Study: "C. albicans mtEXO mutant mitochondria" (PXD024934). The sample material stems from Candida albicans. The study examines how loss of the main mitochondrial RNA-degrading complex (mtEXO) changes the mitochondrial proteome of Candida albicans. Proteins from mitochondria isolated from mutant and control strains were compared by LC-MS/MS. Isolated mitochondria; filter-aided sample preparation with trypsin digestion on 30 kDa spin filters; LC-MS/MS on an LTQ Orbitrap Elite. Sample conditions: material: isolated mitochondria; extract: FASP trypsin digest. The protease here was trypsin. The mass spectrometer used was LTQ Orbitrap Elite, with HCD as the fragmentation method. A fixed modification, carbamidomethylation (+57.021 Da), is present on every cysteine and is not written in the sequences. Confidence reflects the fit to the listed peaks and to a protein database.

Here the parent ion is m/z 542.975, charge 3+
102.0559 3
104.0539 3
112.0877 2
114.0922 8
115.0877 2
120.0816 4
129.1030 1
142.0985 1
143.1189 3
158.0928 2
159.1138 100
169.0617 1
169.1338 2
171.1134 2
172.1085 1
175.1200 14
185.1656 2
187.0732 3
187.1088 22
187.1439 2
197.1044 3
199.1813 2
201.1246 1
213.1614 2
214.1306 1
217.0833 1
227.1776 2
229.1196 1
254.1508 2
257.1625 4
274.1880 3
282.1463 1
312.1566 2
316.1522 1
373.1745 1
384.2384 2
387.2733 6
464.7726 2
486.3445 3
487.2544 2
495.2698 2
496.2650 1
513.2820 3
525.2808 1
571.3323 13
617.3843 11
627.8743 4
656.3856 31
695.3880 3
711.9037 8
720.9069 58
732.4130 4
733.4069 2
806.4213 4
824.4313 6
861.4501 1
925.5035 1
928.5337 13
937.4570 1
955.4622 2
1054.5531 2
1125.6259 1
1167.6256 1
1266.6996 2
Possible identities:
#1 SVEGIGRPVDMVIVR	99%
Modified residues: none; Elemental formula: C70H123N21O21S; Theoretical neutral mass: 1625.8923 Da; Share of listed intensity explained: 83%; Cleavages seen: 11 of 14; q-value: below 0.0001; Organism: Candida albicans; Measured neutral mass: 1625.903 Da; Residues whose order the peaks leave open: S1-V2, G6-R7, P8-V9
Peak labels: 102.0559 = immonium E | 104.0539 = immonium M | 112.0877 = immonium R-17 | 143.1189 = GI-28 internal | 158.0928 = y_1-17 | 159.1138 = a_2 | 169.0617 = EG-18 internal | 171.1134 = GI internal | 175.1200 = y_1 | 185.1656 = VI-28 internal | 187.0732 = EG internal | 187.1088 = b_2 | 201.1246 = VE-28 internal | 213.1614 = VI internal | 214.1306 = GR internal | 229.1196 = VE internal | 257.1625 = y_2-17 | 274.1880 = y_2 | 312.1566 = PVD internal | 316.1522 = b_3 | 373.1745 = b_4 | 384.2384 = GIGR internal | 387.2733 = y_3 | 464.7726 = y_8^2 | 486.3445 = y_4 | 571.3323 = y_10^2 | 617.3843 = y_5 | 627.8743 = y_11^2 | 656.3856 = y_12^2 | 711.9037 = y_13-18^2 | 720.9069 = y_13^2 | 732.4130 = y_6 | 928.5337 = y_8